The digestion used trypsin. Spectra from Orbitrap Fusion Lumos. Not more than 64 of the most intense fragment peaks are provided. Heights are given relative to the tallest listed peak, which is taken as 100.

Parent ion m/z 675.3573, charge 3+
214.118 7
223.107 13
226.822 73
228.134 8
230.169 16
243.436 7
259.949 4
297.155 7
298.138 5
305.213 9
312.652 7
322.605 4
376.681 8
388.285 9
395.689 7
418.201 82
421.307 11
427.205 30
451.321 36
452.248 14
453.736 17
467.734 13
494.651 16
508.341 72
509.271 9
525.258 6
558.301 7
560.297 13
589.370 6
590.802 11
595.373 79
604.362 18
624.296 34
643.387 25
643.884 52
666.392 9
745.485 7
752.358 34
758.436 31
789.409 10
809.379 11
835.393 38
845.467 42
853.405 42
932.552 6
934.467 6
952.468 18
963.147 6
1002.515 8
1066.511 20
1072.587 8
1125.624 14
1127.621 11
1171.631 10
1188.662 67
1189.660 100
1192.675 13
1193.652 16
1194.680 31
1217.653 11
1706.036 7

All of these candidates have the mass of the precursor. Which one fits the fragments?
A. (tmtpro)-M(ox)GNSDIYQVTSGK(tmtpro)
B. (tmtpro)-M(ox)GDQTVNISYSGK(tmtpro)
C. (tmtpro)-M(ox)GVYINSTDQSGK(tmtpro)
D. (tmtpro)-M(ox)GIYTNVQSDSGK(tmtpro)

B. Looking at matched b and y ions, we get 5 for A, 13 for B, 5 for C and 5 for D.

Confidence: high, 99%
Fragment matches: 595.373: y(3), 508.341: y(2), 845.467: y(5), 853.405: b(5), 835.393: b(5)-H2O, 451.321: y(1), 752.358: b(4), 624.296: b(3), 758.436: y(4), 1066.511: b(7), 952.468: b(6), 452.248: b(1), 560.297: b(3)-CH4SO, 789.409: b(5)-CH4SO, 509.271: b(2), 305.213: cleaved tag, 1002.515: b(7)-CH4SO, 1072.587: y(7), 934.467: b(6)-H2O